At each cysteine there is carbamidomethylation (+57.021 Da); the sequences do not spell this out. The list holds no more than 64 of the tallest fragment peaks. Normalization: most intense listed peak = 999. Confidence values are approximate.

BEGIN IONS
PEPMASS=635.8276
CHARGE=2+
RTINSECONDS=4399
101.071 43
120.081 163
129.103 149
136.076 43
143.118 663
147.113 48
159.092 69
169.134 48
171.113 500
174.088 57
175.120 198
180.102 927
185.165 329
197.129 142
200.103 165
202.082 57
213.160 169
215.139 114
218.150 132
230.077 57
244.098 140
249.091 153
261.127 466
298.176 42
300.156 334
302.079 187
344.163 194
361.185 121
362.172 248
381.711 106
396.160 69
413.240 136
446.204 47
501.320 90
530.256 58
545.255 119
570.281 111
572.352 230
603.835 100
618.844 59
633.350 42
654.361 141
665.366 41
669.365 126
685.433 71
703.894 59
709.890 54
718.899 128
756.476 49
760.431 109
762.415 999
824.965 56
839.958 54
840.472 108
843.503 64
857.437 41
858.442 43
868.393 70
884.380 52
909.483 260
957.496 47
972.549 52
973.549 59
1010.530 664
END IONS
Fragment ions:
- Imm-F, 120.081
- y1-H2O, 129.103
- y1, 147.113
- b2-CH4SO, 197.129
- y2, 218.150
- b2, 261.127
- b3-CH4SO, 298.176
- b3-H2O, 344.163
- int. NFV, 361.185
- b3, 362.172
- y7(2+), 381.711
- int. M[Oxidation]TF, 396.160
- int. FPSN, 446.204
- y10-H2O(2+), 570.281
- y6, 665.366
- y7, 762.415
- y8, 909.483
- y9, 1010.530
Sequences that fit: {"IM[Oxidation]TFPSNFVAK": "99%"}
Modifications: oxidation on M2 | Theoretical neutral mass: 1269.6427 Da | Precursor error: -1.6 ppm | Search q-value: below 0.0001 | Protein: LemA family protein (BSQ49_02515, A0A3Q8CSC3) | Species: Liquorilactobacillus hordei | Stretches of unproven order: I1-M2, S6-V9

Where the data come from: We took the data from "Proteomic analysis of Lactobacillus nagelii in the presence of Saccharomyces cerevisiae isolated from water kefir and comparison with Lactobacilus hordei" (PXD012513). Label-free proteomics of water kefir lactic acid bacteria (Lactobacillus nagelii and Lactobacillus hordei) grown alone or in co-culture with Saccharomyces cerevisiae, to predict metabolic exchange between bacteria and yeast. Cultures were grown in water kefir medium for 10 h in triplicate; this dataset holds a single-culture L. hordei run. The sample: organism: Liquorilactobacillus hordei; strain: TMW 1.1822; material: whole culture cells; treatment: none (single culture); time: 10 hour; medium: water kefir medium. The sample was digested using trypsin. Instrument: Q Exactive HF; fragmentation: HCD.